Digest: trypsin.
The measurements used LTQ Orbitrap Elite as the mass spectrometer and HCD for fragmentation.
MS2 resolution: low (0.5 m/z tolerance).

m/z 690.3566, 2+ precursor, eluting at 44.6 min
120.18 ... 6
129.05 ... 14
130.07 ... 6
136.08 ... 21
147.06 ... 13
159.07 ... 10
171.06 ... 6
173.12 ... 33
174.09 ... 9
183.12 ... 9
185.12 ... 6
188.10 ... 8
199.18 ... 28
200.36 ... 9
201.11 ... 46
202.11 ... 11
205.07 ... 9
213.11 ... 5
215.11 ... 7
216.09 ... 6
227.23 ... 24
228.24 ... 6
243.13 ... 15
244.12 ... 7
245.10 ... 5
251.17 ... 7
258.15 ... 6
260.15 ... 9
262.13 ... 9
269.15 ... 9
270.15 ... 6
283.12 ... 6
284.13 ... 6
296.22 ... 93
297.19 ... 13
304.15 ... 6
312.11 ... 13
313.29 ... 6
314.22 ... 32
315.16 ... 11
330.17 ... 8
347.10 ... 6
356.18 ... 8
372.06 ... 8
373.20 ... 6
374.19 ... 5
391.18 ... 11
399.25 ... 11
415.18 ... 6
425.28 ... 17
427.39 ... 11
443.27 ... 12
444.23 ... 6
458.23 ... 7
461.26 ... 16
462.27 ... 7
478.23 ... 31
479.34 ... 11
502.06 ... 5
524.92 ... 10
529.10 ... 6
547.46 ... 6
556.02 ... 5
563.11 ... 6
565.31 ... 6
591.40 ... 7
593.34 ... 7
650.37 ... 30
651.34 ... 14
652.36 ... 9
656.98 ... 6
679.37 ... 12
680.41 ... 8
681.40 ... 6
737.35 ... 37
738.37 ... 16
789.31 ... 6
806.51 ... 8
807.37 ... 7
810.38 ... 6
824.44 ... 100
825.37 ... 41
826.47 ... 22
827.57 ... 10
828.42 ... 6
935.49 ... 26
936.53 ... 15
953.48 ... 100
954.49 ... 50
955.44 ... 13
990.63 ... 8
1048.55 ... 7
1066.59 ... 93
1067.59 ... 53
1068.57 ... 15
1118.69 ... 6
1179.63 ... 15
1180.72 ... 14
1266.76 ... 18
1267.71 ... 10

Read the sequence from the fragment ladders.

For precursor m/z 690.3566 and charge 2+: neutral mass 1378.699 Da.

Start at 19.018 (water plus a proton) and follow the y series from the C-terminus:
y1 147.06: +128.04 = K/Q
y2 260.15: +113.09 = L/I
y? 478.23: +218.08 = a gap consistent with A + F, or A + M(+15.99), or C + D, or M + S
y? 593.34: +115.11 = D
y? 650.37: +57.03 = G
y? 737.35: +86.98 = S
y? 824.44: +87.09 = S
y? 953.48: +129.04 = E
y? 1066.59: +113.11 = L/I
y? 1179.63: +113.04 = L/I
y? 1266.76: +87.13 = S
Whole peptide (MH+) minus the last y ion: 112.95 = L/I

b ladder (N-terminus first), start = proton (1.007):
b2 201.11: +200.10 = a gap consistent with A + E, or C + P, or L/I + S, or T + V
b3 314.22: +113.11 = L/I
b4 427.39: +113.17 = L/I

So far the sequence reads LSLLESSGD[gap 218.08]L(K/Q), with masses in place of the unread parts. Leu and Ile weigh the same, so both are written L.

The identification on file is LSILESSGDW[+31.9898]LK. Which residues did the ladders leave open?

The gap of 218.08 is W[+31.9898], calculated 218.069.
Whole peptide: calculated 1378.698 Da, measured 1378.699.

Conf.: probable
Fragment matches: 147.06 [y1], 260.15 [y2], 478.23 [y3], 593.34 [y4], 650.37 [y5], 737.35 [y6], 824.44 [y7], 953.48 [y8], 1066.59 [y9], 1179.63 [y10], 1266.76 [y11], 201.11 [b2], 314.22 [b3], 427.39 [b4], 129.05 [y1-H2O], 243.13 [y2-NH3], 461.26 [y3-NH3], 935.49 [y8-H2O], 1048.55 [y9-H2O], 183.12 [b2-H2O], 296.22 [b3-H2O], 173.12 [a2], 399.25 [a4], 462.27 [y3-NH3 iso1], 479.34 [y3 iso1], 651.34 [y5 iso1], 738.37 [y6 iso1], 825.37 [y7 iso1], 936.53 [y8-H2O iso1], 954.49 [y8 iso1], 1067.59 [y9 iso1], 1180.72 [y10 iso1], 1267.71 [y11 iso1]